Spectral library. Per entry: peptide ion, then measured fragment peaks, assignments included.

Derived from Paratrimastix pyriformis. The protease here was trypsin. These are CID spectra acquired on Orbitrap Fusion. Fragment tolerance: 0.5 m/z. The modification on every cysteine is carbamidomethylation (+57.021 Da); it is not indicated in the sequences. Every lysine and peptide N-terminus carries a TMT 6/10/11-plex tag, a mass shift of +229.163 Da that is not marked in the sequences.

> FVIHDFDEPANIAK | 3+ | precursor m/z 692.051
- 376.26[17%] "y1+"
- 421.22[15%] "b5++"
- 421.96[28%] "y6++"
- 446.12[5%]
- 447.25[72%] "y2+"
- 448.16[12%] "y2+ 13C"
- 494.76[9%] "b6++"
- 543.30[7%]
- 551.62[5%]
- 552.25[48%] "b7++"
- 560.33[19%] "y3+"
- 589.35[7%] "b3+"
- 602.78[8%]
- 607.88[5%] "b8-H2O++"
- 616.79[100%] "b8++"
- 617.72[7%]
- 665.45[17%] "b9++"
- 674.37[28%] "y4+"
- 680.44[10%]
- 683.17[11%]
- 685.70[5%]
- 700.85[7%] "b10++"
- 726.40[6%] "b4+"
- 743.94[15%]
- 745.76[4%]
- 749.21[9%]
- 757.75[40%] "b11++"
- 758.38[14%]
- 814.58[83%] "b12++"
- 825.25[5%]
- 825.91[8%]
- 841.45[10%] "b5+"
- 842.68[48%] "y6+"
- 850.00[21%]
- 954.39[6%]
- 971.54[9%] "y7+"
- 1086.70[6%] "y8+"
- 1103.66[5%] "b7+"
- 1232.64[24%] "b8+"
- 1233.48[5%] "b8+ 13C"
Match probability: 99%

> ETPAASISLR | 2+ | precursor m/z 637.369
- 230.15[20%]
- 331.23[18%] "a1+"
- 358.22[11%] "y3-NH3+"
- 359.25[51%] "b1+"
- 416.26[13%]
- 432.40[11%] "a2+"
- 460.25[44%] "b2+"
- 484.72[8%]
- 493.98[10%]
- 503.23[6%]
- 534.89[8%]
- 575.37[8%] "y5+"
- 584.32[6%]
- 606.29[6%]
- 615.39[86%]
- 616.42[14%]
- 619.40[6%]
- 622.26[16%]
- 628.40[100%]
- 699.40[26%] "b5+"
- 717.27[7%]
- 768.34[13%] "b6-H2O+"
- 773.69[7%]
- 786.45[29%] "b6+"
- 814.50[96%] "y8+"
- 871.51[15%] "a7+"
- 881.51[9%] "b7-H2O+"
- 899.51[26%] "b7+"
- 904.52[6%]
- 915.56[54%] "y9+"
- 968.52[14%] "b8-H2O+"
- 986.58[23%] "b8+"
- 1044.75[16%]
- 1081.69[14%] "b9-H2O+"
- 1099.94[17%]
- 1115.65[13%]
- 1116.74[10%]
- 1117.71[9%]
- 1118.67[54%]
- 1119.68[41%]
Match probability: 99%

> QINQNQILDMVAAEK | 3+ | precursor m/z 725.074
- 375.52[3%]
- 376.35[33%] "y1+"
- 377.33[2%] "y1+ 13C"
- 471.25[3%] "b2+"
- 478.22[5%]
- 487.28[5%] "y2-H2O+"
- 504.59[4%]
- 505.34[48%] "y2+"
- 506.33[5%] "y2+ 13C"
- 534.88[22%] "b7++"
- 558.30[5%] "y3-H2O+"
- 575.33[2%]
- 576.33[46%] "y3+"
- 577.37[5%] "y3+ 13C"
- 591.34[14%] "b8++"
- 629.29[4%]
- 640.24[4%]
- 647.43[39%] "y4+"
- 648.89[50%] "b9++"
- 700.40[2%]
- 713.09[5%]
- 714.36[22%] "b10++"
- 746.42[7%] "y5+"
- 749.77[3%]
- 755.15[3%] "b11-H2O++"
- 763.01[3%]
- 764.01[99%] "b11++"
- 798.52[3%]
- 799.45[100%] "b12++"
- 800.77[7%]
- 826.40[2%]
- 834.96[63%] "b13++"
- 836.11[5%]
- 890.81[2%]
- 899.54[26%] "b14++ or y14-H2O++"
- 955.56[6%] "b6+"
- 992.50[3%] "y7+"
- 1068.69[4%] "b7+"
- 1181.74[3%] "b8+"
- 1296.77[3%] "b9+"
Match probability: 99%